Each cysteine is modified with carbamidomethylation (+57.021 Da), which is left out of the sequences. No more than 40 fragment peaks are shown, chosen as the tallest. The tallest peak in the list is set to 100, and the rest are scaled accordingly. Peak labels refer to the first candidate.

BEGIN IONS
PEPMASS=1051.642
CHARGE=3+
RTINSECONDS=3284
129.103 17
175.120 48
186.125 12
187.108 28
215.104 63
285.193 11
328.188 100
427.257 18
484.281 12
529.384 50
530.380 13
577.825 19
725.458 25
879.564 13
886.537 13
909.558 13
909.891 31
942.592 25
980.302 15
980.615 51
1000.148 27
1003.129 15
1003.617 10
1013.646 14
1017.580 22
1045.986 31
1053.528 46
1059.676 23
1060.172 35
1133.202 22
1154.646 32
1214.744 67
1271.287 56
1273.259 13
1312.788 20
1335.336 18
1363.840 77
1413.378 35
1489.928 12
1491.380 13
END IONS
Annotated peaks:
175.120 y1
186.125 int GK
187.108 a2
215.104 b2
285.193 int VGK
328.188 b3
427.257 b4
484.281 b5
529.384 y4
577.825 y9++
725.458 b7
879.564 b15++
886.537 y7
942.592 y23+++
1000.148 b17++
1003.129 y16++
1017.580 y8
1045.986 prec-NH3+++
1059.676 y17++
1060.172 b18-NH3++
1133.202 y18++
1154.646 y9
1214.744 y19++
1271.287 y20++
1312.788 b22++
1335.336 y21++
1363.840 y22++
1413.378 y23++
1489.928 b25++
Best match: DVIVGKIYFLLVRIKIKHMEIDIIKR, very high, 99%
Theoretical neutral mass: 3151.9035 Da
Share of listed intensity explained: 80%
Backbone bonds with an ion: 15 of 25
Taxon: Homo sapiens
Precursor neutral mass: 3151.904 Da
Residues the ladder does not order: D1-V2, L11-K15, I16-K17, E20-D22, I23-K25

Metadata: The sample was taken from Homo sapiens. The protease used was trypsin. Method used for fragmentation: HCD.